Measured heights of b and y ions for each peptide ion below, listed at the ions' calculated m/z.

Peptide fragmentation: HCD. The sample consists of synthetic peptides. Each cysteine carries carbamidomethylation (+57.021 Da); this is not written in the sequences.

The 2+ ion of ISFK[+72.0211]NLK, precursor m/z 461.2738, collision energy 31
moz = 147.11, int = 9, assignment = y1; moz = 201.12, int = 37, assignment = b2;
moz = 260.20, int = 5, assignment = y2; moz = 331.68, int = 1, assignment = b5^2+;
moz = 348.19, int = 7, assignment = b3; moz = 361.22, int = 9, assignment = y5^2+;
moz = 374.24, int = 15, assignment = y3; moz = 388.22, int = 1, assignment = b6^2+;
moz = 548.31, int = 2, assignment = b4; moz = 574.36, int = 21, assignment = y4;
moz = 662.35, int = 5, assignment = b5; moz = 721.42, int = 54, assignment = y5;
moz = 808.46, int = 100, assignment = y6

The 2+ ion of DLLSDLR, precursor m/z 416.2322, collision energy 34
moz = 175.12, int = 27, assignment = y1; moz = 229.12, int = 10, assignment = b2;
moz = 288.20, int = 3, assignment = y2; moz = 342.20, int = 1, assignment = b3;
moz = 403.23, int = 1, assignment = y3; moz = 429.23, int = 4, assignment = b4;
moz = 603.35, int = 100, assignment = y5; moz = 716.43, int = 1, assignment = y6

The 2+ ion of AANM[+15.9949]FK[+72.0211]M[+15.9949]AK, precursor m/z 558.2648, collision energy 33
moz = 143.08, int = 48, assignment = b2; moz = 147.11, int = 33, assignment = y1;
moz = 218.15, int = 25, assignment = y2; moz = 257.12, int = 40, assignment = b3;
moz = 356.69, int = 5, assignment = y5^2+; moz = 365.19, int = 54, assignment = y3;
moz = 376.18, int = 2, assignment = b6^2+; moz = 404.16, int = 14, assignment = b4;
moz = 430.21, int = 18, assignment = y6^2+; moz = 449.69, int = 3, assignment = b7^2+;
moz = 487.23, int = 25, assignment = y7^2+; moz = 522.75, int = 6, assignment = y8^2+;
moz = 551.23, int = 2, assignment = b5; moz = 565.30, int = 68, assignment = y4;
moz = 712.37, int = 100, assignment = y5; moz = 859.41, int = 35, assignment = y6;
moz = 973.45, int = 30, assignment = y7; moz = 1044.49, int = 4, assignment = y8

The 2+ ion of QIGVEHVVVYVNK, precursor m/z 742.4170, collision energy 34
moz = 147.11, int = 30, assignment = y1; moz = 242.15, int = 14, assignment = b2;
moz = 261.16, int = 100, assignment = y2; moz = 299.17, int = 13, assignment = b3;
moz = 360.22, int = 30, assignment = y3; moz = 382.21, int = 2, assignment = b7^2+;
moz = 398.24, int = 2, assignment = b4; moz = 431.74, int = 4, assignment = b8^2+;
moz = 479.28, int = 9, assignment = y8^2+; moz = 481.28, int = 6, assignment = b9^2+;
moz = 523.29, int = 31, assignment = y4; moz = 527.28, int = 2, assignment = b5;
moz = 543.80, int = 4, assignment = y9^2+; moz = 593.33, int = 3, assignment = y10^2+;
moz = 621.85, int = 9, assignment = y11^2+; moz = 622.36, int = 27, assignment = y5;
moz = 664.34, int = 10, assignment = b6; moz = 678.39, int = 5, assignment = y12^2+;
moz = 721.42, int = 31, assignment = y6; moz = 763.41, int = 18, assignment = b7;
moz = 820.49, int = 18, assignment = y7; moz = 862.48, int = 15, assignment = b8;
moz = 957.55, int = 22, assignment = y8; moz = 961.55, int = 20, assignment = b9;
moz = 1086.59, int = 17, assignment = y9; moz = 1124.61, int = 14, assignment = b10;
moz = 1185.66, int = 3, assignment = y10; moz = 1223.68, int = 7, assignment = b11;
moz = 1242.68, int = 34, assignment = y11; moz = 1355.77, int = 1, assignment = y12

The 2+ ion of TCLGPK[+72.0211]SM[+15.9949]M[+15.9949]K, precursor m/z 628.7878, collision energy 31
moz = 147.11, int = 33, assignment = y1; moz = 294.15, int = 7, assignment = y2;
moz = 413.20, int = 43, assignment = y6^2+; moz = 432.19, int = 25, assignment = b4;
moz = 441.18, int = 13, assignment = y3; moz = 441.71, int = 23, assignment = y7^2+;
moz = 498.25, int = 17, assignment = y8^2+; moz = 528.22, int = 29, assignment = y4;
moz = 578.26, int = 2, assignment = y9^2+; moz = 728.33, int = 3, assignment = y5;
moz = 825.38, int = 37, assignment = y6; moz = 882.41, int = 100, assignment = y7;
moz = 995.49, int = 51, assignment = y8

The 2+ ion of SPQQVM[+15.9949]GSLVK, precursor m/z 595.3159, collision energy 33
moz = 147.11, int = 100, assignment = y1; moz = 185.09, int = 36, assignment = b2;
moz = 246.18, int = 27, assignment = y2; moz = 313.15, int = 12, assignment = b3;
moz = 441.21, int = 26, assignment = b4; moz = 503.27, int = 21, assignment = y9^2+;
moz = 503.32, int = 33, assignment = y5; moz = 540.28, int = 11, assignment = b5;
moz = 551.80, int = 33, assignment = y10^2+; moz = 650.35, int = 37, assignment = y6;
moz = 749.42, int = 31, assignment = y7; moz = 877.48, int = 32, assignment = y8;
moz = 1005.54, int = 42, assignment = y9; moz = 1043.52, int = 24, assignment = b10

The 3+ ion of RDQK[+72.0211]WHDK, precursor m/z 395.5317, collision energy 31
moz = 147.11, int = 100, assignment = y1; moz = 200.10, int = 9, assignment = y3^2+;
moz = 200.60, int = 3, assignment = b3^2+; moz = 262.14, int = 28, assignment = y2;
moz = 272.14, int = 36, assignment = b2; moz = 293.14, int = 3, assignment = y4^2+;
moz = 300.66, int = 9, assignment = b4^2+; moz = 393.20, int = 2, assignment = y5^2+;
moz = 393.70, int = 5, assignment = b5^2+; moz = 399.20, int = 26, assignment = y3;
moz = 400.19, int = 30, assignment = b3; moz = 457.23, int = 9, assignment = y6^2+;
moz = 462.23, int = 6, assignment = b6^2+; moz = 519.74, int = 12, assignment = b7^2+;
moz = 585.28, int = 21, assignment = y4; moz = 600.31, int = 26, assignment = b4;
moz = 785.39, int = 3, assignment = y5; moz = 786.39, int = 7, assignment = b5

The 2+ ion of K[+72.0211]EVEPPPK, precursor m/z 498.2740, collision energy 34
moz = 147.11, int = 100, assignment = y1; moz = 244.17, int = 17, assignment = y2;
moz = 341.22, int = 10, assignment = y3; moz = 438.27, int = 10, assignment = y4;
moz = 567.31, int = 7, assignment = y5; moz = 666.38, int = 5, assignment = y6

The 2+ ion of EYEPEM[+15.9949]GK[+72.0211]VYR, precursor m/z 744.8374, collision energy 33
moz = 175.12, int = 34, assignment = y1; moz = 293.11, int = 38, assignment = b2;
moz = 338.18, int = 36, assignment = y2; moz = 421.22, int = 3, assignment = y6^2+;
moz = 422.16, int = 5, assignment = b3; moz = 437.25, int = 34, assignment = y3;
moz = 485.74, int = 3, assignment = y7^2+; moz = 534.26, int = 100, assignment = y8^2+;
moz = 637.37, int = 10, assignment = y4; moz = 694.39, int = 62, assignment = y5;
moz = 841.42, int = 37, assignment = y6; moz = 970.47, int = 24, assignment = y7;
moz = 1067.52, int = 97, assignment = y8; moz = 1196.56, int = 11, assignment = y9

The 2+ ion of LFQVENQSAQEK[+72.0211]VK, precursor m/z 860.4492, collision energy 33
moz = 147.11, int = 49, assignment = y1; moz = 246.18, int = 19, assignment = y2;
moz = 261.16, int = 48, assignment = b2; moz = 389.22, int = 100, assignment = b3;
moz = 446.30, int = 44, assignment = y3; moz = 575.34, int = 35, assignment = y4;
moz = 703.40, int = 36, assignment = y5; moz = 774.44, int = 35, assignment = y6;
moz = 861.47, int = 96, assignment = y7; moz = 989.53, int = 28, assignment = y8;
moz = 1103.57, int = 63, assignment = y9; moz = 1232.61, int = 98, assignment = y10;
moz = 1331.68, int = 86, assignment = y11; moz = 1459.74, int = 15, assignment = y12

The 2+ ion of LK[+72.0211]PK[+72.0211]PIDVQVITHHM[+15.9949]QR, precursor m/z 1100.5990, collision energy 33
moz = 175.12, int = 24, assignment = y1; moz = 314.21, int = 56, assignment = b2;
moz = 587.27, int = 26, assignment = y4; moz = 611.38, int = 21, assignment = b4;
moz = 795.41, int = 65, assignment = y13^2+; moz = 825.38, int = 43, assignment = y6;
moz = 895.47, int = 19, assignment = y14^2+; moz = 938.46, int = 26, assignment = y7;
moz = 944.00, int = 81, assignment = y15^2+; moz = 1165.59, int = 26, assignment = y9;
moz = 1264.66, int = 18, assignment = y10; moz = 1589.82, int = 100, assignment = y13

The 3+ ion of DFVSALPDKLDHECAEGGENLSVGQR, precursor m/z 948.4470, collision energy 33
moz = 175.12, int = 36, assignment = y1; moz = 263.10, int = 100, assignment = b2;
moz = 360.20, int = 16, assignment = y3; moz = 362.17, int = 28, assignment = b3;
moz = 449.20, int = 12, assignment = b4; moz = 459.27, int = 8, assignment = y4;
moz = 487.25, int = 6, assignment = b9^2+; moz = 520.24, int = 17, assignment = b5;
moz = 546.30, int = 24, assignment = y5; moz = 573.28, int = 4, assignment = y11^2+;
moz = 633.32, int = 5, assignment = b6; moz = 659.38, int = 8, assignment = y6;
moz = 669.84, int = 5, assignment = b12^2+; moz = 773.43, int = 14, assignment = y7;
moz = 814.37, int = 7, assignment = b14^2+; moz = 821.87, int = 5, assignment = y15^2+;
moz = 879.38, int = 8, assignment = y16^2+; moz = 959.49, int = 13, assignment = y9;
moz = 999.97, int = 19, assignment = y18^2+; moz = 1016.51, int = 48, assignment = y10;
moz = 1057.48, int = 6, assignment = y19^2+; moz = 1106.01, int = 96, assignment = y20^2+;
moz = 1145.55, int = 26, assignment = y11; moz = 1162.55, int = 17, assignment = y21^2+;
moz = 1198.07, int = 13, assignment = y22^2+; moz = 1216.59, int = 17, assignment = y12;
moz = 1241.58, int = 34, assignment = y23^2+; moz = 1242.57, int = 47, assignment = b23^2+;
moz = 1291.12, int = 12, assignment = y24^2+; moz = 1376.62, int = 28, assignment = y13;
moz = 1505.66, int = 17, assignment = y14; moz = 1642.72, int = 10, assignment = y15;
moz = 1757.75, int = 7, assignment = y16